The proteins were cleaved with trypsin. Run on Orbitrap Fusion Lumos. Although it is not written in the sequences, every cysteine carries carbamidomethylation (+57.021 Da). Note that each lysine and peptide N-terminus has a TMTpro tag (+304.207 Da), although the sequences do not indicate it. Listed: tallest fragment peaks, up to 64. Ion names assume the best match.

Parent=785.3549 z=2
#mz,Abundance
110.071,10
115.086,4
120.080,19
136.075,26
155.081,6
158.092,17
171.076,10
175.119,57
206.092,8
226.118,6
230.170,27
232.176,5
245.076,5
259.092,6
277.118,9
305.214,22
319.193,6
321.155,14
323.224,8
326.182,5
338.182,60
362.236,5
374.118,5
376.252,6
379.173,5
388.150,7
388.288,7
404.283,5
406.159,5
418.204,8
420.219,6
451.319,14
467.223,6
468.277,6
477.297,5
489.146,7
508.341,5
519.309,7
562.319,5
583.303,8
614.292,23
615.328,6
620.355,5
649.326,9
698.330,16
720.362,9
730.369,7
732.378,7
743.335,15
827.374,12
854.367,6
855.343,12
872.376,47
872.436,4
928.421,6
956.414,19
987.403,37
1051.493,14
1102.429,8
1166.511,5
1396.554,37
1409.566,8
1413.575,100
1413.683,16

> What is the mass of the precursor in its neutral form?
1568.695 Da = 2 × (m/z − 1.00728).

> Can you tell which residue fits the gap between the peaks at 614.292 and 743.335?
Between the peaks lies a gap of 129.043, matching glutamate (E), for which the residue mass is 129.043.

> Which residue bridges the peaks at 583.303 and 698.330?
The match is aspartate (D): gap 115.027, residue mass 115.027.

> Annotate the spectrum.
175.119  y(1) +R
338.182  y(2) +Y
467.223  y(3) +E
614.292  y(4) +F
743.335  y(5) +E
872.376  y(6) +E
987.403  y(7) +D
1102.429  y(8) +D
468.277  b(1) +Y
583.303  b(2) +D
698.330  b(3) +D
827.374  b(4) +E
956.414  b(5) +E
158.092  y(1)-NH3
321.155  y(2)-NH3
854.367  y(6)-H2O
855.343  y(6)-NH3
928.421  a(5)
245.076  int(DE)
259.092  int(EE)
277.118  int(EF)
374.118  int(DEE)
388.150  int(EEF-H2O)
406.159  int(EEF)
489.146  int(DDEE)
120.080  imm. F
136.075  imm. Y
305.214  intact tag

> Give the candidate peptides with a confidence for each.
YDDEEFEYR
Match probability: 99%

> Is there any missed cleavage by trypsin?
None present.

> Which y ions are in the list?
y1, y2, y3, y4, y5, y6, y7 and y8.